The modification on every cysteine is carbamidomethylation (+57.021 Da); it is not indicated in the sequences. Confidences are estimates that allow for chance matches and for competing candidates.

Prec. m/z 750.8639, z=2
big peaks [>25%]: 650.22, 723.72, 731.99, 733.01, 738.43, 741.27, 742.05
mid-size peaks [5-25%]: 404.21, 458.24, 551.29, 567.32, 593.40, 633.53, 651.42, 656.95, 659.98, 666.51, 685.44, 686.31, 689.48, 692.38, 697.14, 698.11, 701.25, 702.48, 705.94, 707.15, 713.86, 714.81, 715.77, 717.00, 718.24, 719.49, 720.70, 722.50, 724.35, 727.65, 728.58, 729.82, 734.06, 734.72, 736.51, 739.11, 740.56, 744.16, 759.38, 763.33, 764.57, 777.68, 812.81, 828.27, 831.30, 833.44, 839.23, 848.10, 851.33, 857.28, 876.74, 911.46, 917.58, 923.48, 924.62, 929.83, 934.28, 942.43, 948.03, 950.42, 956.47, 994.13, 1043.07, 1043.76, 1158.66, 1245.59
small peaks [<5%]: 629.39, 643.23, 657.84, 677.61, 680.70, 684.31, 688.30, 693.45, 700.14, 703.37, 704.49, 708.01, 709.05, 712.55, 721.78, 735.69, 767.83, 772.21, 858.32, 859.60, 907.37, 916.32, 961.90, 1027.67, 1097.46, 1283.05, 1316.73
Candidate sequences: no confident match
Precursor neutral mass: 1499.713 Da

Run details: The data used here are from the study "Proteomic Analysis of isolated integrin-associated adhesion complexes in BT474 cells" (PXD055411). The analysed material came from Homo sapiens. Sample details: strain: BT474; material: isolated integrin-associated adhesion complexes. Acquisition instrument: LTQ FT. Low-resolution MS/MS; allow 0.5 m/z on fragment masses.